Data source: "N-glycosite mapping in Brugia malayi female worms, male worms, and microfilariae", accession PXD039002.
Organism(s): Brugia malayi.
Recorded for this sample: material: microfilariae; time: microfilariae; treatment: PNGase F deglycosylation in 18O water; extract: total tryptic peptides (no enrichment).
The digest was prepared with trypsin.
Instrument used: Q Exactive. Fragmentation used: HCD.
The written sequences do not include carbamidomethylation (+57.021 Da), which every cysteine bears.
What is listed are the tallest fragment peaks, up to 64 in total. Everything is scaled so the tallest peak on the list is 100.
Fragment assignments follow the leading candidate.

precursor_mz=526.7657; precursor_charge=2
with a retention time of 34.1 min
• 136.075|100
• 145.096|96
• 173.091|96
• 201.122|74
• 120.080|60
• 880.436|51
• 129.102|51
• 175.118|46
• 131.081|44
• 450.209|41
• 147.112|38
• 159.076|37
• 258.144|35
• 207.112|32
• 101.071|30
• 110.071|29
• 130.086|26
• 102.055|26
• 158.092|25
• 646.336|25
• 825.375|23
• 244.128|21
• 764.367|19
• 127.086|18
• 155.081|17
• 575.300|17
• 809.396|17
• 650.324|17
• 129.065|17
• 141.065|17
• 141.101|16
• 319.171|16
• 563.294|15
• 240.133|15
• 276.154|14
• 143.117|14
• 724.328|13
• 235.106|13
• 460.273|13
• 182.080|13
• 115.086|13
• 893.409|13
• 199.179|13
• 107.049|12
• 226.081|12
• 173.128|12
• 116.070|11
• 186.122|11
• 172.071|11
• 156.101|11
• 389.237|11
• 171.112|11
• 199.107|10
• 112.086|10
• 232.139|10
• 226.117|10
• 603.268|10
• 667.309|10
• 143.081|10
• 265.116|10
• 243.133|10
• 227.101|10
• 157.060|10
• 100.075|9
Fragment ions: y1 147.112; y2 276.154; y3 389.237; y4 460.273; y5 575.300; y6 646.336; y7 809.396; y8 880.436; b2 173.091; b3 244.128; y1-H2O 129.102; y1-NH3 130.086; y2-H2O 258.144; b2-H2O 155.081; b3-H2O 226.117; a2 145.096; imm(E) 102.055; imm(Y) 136.075
Rank 1: TAAYAN(deam)AIEK [0.99]
Monoisotopic mass: 1051.5186 Da
Mass error: -1.7 ppm
Bond coverage: 8 of 9
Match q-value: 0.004
Measured neutral mass: 1051.517 Da
Order not shown by the fragments: T1-A2